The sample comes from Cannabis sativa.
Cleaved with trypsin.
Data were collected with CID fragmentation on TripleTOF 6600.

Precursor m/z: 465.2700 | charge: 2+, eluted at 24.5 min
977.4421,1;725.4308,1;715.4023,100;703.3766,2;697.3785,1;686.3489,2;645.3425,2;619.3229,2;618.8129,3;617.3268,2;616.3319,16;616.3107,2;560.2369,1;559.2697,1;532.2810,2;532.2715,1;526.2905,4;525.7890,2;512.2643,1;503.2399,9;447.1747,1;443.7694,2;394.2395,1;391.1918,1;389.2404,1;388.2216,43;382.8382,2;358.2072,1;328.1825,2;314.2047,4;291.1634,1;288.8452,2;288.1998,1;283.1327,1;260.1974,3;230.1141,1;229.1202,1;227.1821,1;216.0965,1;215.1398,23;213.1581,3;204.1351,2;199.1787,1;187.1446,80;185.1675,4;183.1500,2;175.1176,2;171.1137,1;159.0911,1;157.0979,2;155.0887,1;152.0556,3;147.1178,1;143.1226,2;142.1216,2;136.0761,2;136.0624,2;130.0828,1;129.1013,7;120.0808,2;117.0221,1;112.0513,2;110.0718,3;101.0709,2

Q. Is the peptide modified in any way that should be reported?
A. No, there is none to report.

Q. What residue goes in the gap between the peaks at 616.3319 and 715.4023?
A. With a residue mass of 99.0684, valine (V) matches the gap of 99.0704.

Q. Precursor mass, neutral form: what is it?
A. 928.525 Da, the result of (m/z minus 1.00728) times 2.

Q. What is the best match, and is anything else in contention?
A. TIVLDPSGK
How sure: 0.99

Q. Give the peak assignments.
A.
204.1351,y2
291.1634,y3
388.2216,y4
503.2399,y5
616.3319,y6
715.4023,y7
358.2072,y7++
215.1398,b2
314.2047,b3
129.1013,y1-H2O
697.3785,y7-H2O
187.1446,a2
229.1202,int LD

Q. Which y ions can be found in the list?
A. y2, y3, y4, y5, y6 and y7.

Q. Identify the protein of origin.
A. Beta-fructofuranosidase (LOC115699684, A0A803QKE4), residues 359 to 367 (not unique: other genes encoding it, 1).